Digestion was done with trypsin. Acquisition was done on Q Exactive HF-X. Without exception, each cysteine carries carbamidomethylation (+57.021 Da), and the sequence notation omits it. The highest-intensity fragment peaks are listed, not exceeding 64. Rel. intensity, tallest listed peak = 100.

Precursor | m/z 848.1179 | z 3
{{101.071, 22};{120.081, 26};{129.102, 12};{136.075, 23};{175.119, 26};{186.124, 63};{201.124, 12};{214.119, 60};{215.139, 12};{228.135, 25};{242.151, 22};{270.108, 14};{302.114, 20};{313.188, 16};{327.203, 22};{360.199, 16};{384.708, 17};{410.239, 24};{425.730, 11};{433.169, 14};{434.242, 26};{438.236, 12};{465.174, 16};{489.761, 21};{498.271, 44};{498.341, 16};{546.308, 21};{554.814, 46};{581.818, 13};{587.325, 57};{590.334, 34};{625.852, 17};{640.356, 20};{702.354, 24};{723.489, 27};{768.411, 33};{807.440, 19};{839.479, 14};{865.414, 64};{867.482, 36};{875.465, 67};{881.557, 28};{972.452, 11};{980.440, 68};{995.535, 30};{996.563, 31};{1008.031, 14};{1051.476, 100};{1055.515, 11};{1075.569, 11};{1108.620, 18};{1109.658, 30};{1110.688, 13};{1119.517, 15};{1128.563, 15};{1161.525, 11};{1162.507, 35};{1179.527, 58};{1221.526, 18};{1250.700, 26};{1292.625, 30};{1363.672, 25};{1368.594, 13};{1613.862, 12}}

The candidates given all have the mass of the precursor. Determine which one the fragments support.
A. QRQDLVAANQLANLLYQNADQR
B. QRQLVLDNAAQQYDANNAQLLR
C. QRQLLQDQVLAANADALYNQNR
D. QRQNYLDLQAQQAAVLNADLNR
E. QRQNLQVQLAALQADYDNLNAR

QRQNLQVQLAALQADYDNLNAR, choice E. b and y ion matches: 3 for A, 2 for B, 1 for C, 2 for D and 22 for E.

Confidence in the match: 90%
Peak identities:
- 175.12: y1
- 360.20: y3
- 587.33: y5
- 702.35: y6
- 865.41: y7
- 980.44: y8
- 1051.48: y9
- 1179.53: y10
- 1292.63: y11
- 1363.67: y12
- 640.36: b5
- 768.41: b6
- 384.71: b6^2
- 867.48: b7
- 434.24: b7^2
- 995.54: b8
- 498.27: b8^2
- 1108.62: b9
- 554.81: b9^2
- 590.33: b10^2
- 1250.70: b11
- 625.85: b11^2
- 1161.53: y10-18
- 1162.51: y10-17
- 425.73: b7-17^2
- 489.76: b8-17^2
- 546.31: b9-17^2
- 581.82: b10-17^2
- 101.07: a1
- 839.48: a7
- 228.14: internal NL
- 242.15: internal LQ
- 313.19: internal QLA
- 136.08: imm. Y